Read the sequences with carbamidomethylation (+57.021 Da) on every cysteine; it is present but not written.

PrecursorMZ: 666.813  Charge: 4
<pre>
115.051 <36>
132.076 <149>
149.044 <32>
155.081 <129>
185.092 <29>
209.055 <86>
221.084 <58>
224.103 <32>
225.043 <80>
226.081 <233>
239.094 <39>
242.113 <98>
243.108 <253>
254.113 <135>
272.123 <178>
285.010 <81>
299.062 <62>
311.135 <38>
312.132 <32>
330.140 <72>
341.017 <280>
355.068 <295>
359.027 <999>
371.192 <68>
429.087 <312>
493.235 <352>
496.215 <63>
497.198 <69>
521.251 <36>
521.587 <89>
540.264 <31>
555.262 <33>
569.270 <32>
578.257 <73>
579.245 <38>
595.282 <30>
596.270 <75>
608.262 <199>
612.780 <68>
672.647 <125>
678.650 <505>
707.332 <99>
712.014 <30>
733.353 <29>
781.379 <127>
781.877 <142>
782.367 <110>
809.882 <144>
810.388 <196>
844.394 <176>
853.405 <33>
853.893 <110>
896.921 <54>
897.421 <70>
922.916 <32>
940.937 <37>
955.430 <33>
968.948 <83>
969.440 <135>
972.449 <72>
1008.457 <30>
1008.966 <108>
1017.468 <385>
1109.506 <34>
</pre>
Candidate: NQSTTVPGSSSGPLQNHQHVDSSSGR, almost certain
Modified residues: none | Bonds covered: 14 of 25 | Organism: Homo sapiens
Ions assigned:
mz,ion
224.103,internal PGS-H2O
226.081,b2-NH3
242.113,internal PGS
243.108,b2
312.132,b3-H2O
330.140,b3
493.235,y5
521.251,y14^3+
540.264,y15^3+
555.262,y10^2+
569.270,y16^3+
608.262,y6
678.650,y20^3+
707.332,y7
781.379,y14^2+
781.877,y14^2+ iso1
809.882,y15^2+
810.388,y15^2+ iso1
844.394,y8
853.405,y16^2+
896.921,y17^2+
897.421,y17^2+ iso1
955.430,y9-NH3
968.948,y19^2+
972.449,y9
1008.457,y20-H2O^2+
1008.966,y20-NH3^2+
1017.468,y20^2+
1109.506,y10

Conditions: Derived from Homo sapiens. These are HCD spectra.